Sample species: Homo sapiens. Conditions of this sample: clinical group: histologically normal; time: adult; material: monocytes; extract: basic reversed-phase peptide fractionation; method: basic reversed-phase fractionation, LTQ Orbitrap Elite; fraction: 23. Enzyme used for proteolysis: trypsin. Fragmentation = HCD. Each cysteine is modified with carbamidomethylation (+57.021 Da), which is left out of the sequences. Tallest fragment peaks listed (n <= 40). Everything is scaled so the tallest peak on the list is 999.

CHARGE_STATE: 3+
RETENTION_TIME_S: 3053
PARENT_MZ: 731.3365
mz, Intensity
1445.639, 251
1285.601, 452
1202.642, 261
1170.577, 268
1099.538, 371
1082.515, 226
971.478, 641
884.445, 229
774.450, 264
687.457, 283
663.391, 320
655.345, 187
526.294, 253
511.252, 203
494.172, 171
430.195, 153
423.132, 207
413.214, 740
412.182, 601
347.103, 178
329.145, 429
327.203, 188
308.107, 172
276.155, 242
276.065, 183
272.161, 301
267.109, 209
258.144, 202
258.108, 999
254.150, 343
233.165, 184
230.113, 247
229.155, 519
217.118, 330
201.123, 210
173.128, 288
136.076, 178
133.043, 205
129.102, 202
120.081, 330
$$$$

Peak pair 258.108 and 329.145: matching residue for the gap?
Gap 71.037: alanine (A), residue mass 71.037.

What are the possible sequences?
(carb)-DVATVAFCDAQSTQEIHEK
Chance of being right: 0.99
Could also be: none found

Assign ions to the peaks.
| m/z | ion |
|---|---|
| 258.108 | b2 |
| 413.214 | y3 |
| 971.478 | y8 |
| 412.182 | b4-18 |
| 1285.601 | y11 |
| 329.145 | b3 |
| 1099.538 | y9 |
| 254.150 | internal-VAT-18 |
| 120.081 | immonium F |
| 272.161 | internal-VAT |
| 173.128 | internal-TV-28 |
| 1170.577 | y10 |
| 526.294 | y4 |
| 1445.639 | y12 |
| 230.113 | a2 |
| 276.155 | y2 |
| 884.445 | y7 |
| 1082.515 | y9-17 |
| 201.123 | internal-TV |
| 267.109 | internal-HE |
| 423.132 | internal-FCD |
| 133.043 | immonium C(cam) |
| 511.252 | b5-18 |
| 258.144 | y2-18 |
| 129.102 | y1-18 |
| 655.345 | y5 |
| 276.065 | internal-CD |
| 347.103 | internal-CDA |
| 308.107 | internal-FC |
| 494.172 | internal-AFCD |
| 430.195 | b4 |